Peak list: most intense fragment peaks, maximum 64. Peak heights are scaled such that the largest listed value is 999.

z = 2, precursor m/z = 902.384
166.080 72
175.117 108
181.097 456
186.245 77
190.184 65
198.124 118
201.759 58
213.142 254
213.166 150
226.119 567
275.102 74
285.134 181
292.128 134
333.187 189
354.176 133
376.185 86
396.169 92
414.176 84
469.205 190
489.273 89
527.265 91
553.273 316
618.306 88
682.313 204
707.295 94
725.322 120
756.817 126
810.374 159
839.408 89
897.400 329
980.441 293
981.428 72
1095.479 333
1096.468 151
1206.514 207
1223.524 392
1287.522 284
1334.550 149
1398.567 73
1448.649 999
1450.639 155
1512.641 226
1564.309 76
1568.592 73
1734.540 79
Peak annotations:
mz,ion
175.117,y(1)
333.187,y(3)
553.273,y(5)
682.313,y(6)
810.374,y(7)
897.400,y(8)
1287.522,y(11)
1512.641,y(13)
756.817,y(13)^2
292.128,b(2)
980.441,y(9)-64
1223.524,y(11)-64
1398.567,y(12)-17
275.102,b(2)-17
354.176,int(QPQ)
469.205,int(PQQD)
Interpretation: YQPQQDM(ox)SQEGYGTR
Match probability: 99%
Theoretical neutral mass: 1802.7530 Da
Bonds covered: 8 of 14
Protein: AT-rich interactive domain-containing protein 1B (ARID1B, Q8NFD5)
Protein's organism: Homo sapiens
Neutral mass: 1802.753 Da
Residues whose order the peaks leave open: Y1-Q2, P3-Q4, Q5-M7, G11-Y12, G13-T14

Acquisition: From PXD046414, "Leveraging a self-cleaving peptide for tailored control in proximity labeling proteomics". organism=Homo sapiens. Sample conditions: material: cells; extract: streptavidin pull-down of biotinylated proteins. Digest: trypsin. Tandem mass spectra were obtained on Q Exactive HF. Charge deconvolution was applied to those fragments whose charge was readable.